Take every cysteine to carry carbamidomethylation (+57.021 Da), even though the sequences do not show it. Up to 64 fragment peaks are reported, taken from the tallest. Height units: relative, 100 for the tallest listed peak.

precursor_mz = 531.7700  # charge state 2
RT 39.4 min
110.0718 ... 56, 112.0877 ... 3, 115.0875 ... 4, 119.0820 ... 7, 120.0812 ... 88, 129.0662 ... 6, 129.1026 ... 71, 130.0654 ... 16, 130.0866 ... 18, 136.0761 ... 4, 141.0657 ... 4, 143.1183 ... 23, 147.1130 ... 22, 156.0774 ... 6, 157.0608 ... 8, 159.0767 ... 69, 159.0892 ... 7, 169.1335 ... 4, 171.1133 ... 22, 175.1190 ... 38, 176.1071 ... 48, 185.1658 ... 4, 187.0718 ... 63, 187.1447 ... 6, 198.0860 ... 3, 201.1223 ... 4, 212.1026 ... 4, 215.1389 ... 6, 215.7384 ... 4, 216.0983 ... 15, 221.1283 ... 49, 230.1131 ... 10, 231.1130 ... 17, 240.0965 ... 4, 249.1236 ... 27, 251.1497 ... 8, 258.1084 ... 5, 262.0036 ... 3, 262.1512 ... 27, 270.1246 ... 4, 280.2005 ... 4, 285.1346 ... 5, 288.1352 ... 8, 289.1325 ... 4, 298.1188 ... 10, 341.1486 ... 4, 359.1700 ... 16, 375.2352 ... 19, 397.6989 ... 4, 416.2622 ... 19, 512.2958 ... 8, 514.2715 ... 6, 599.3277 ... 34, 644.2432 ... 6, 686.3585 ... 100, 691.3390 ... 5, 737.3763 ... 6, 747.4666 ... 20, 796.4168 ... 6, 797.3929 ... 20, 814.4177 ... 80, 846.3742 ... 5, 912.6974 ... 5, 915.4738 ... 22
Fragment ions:
110.0718  Imm-H
112.0877  Imm-R-NH3
120.0812  Imm-F
175.1190  y1
198.0860  int. QS-H2O
201.1223  int. LS
212.1026  int. TQ-H2O
216.0983  int. QS
221.1283  a2
230.1131  int. TQ
231.1130  b2-H2O
249.1236  b2
251.1497  int. HL
262.1512  y2
359.1700  b3-H2O
375.2352  y3
512.2958  y4
599.3277  y5
686.3585  y6
797.3929  y7-NH3
814.4177  y7
915.4738  y8
Rank 1: FTQSSHLSR, high
PTMs: none; Calculated mass: 1061.5254 Da; Mass error: +0.0 ppm; Share of listed intensity explained: 54%; Bonds covered: 8 of 8; From protein: Zinc finger protein 420 (ZNF420, Q8TAQ5); Location: 624-632; Taxon: Homo sapiens; Residues the ladder does not order: none

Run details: In terms of species, the sample is from Homo sapiens. Ions fragmented via HCD.